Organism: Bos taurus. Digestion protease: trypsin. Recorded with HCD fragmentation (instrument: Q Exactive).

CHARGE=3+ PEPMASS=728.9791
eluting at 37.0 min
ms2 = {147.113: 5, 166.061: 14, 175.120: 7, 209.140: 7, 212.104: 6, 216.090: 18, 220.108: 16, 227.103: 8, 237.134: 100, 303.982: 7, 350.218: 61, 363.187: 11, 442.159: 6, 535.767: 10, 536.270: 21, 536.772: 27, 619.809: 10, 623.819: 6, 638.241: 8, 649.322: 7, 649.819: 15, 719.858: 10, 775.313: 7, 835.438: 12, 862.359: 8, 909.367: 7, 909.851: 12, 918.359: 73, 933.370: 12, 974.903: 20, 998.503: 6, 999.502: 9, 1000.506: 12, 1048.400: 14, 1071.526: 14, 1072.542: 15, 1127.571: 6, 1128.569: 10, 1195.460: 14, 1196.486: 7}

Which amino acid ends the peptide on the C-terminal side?
Lysine (K).

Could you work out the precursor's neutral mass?
Applying (m/z − 1.00728) × 3 yields 2183.915 Da.

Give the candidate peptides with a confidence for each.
{"VHIPNDDAQFDASHC[+57.0215]DSEK": "99%"}

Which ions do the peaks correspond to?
{"147.113": "y1", "363.187": "y3", "638.241": "y5", "933.370": "y8", "1048.400": "y9", "1195.460": "y10", "918.359": "y16 2+", "974.903": "y17 2+", "237.134": "b2", "350.218": "b3", "909.851": "y16-NH3 2+", "209.140": "a2", "212.104": "internal PN", "442.159": "internal PNDD"}